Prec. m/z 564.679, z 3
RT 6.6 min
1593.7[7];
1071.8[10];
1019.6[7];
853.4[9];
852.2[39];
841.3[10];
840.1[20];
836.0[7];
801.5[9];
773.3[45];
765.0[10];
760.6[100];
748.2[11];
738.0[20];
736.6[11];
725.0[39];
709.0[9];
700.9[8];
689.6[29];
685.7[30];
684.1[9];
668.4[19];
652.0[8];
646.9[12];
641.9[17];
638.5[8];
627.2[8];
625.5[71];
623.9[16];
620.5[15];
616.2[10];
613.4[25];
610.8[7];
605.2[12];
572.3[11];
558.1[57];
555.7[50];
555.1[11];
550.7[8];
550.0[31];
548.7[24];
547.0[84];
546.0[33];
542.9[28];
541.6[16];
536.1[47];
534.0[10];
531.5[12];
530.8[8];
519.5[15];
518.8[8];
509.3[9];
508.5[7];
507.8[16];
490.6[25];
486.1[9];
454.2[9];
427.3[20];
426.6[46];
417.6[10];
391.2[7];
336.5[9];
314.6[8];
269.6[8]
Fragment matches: y13^3 = 417.6 | b12-18^2 or y17^3 = 531.5 | y11^2 = 541.6 | y6 = 613.4 | y13^2 = 625.5 | y14^2 or b15^2 = 689.6 | y15^2 or b16^2 = 725.0 | y16^2 = 760.6
Call: TAAAKPAAKPATKVAAKP (60%)

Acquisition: For digestion, trypsin was used. MS instrument: LTQ Orbitrap | fragmentation: CID. Fragment tolerance: 0.5 m/z.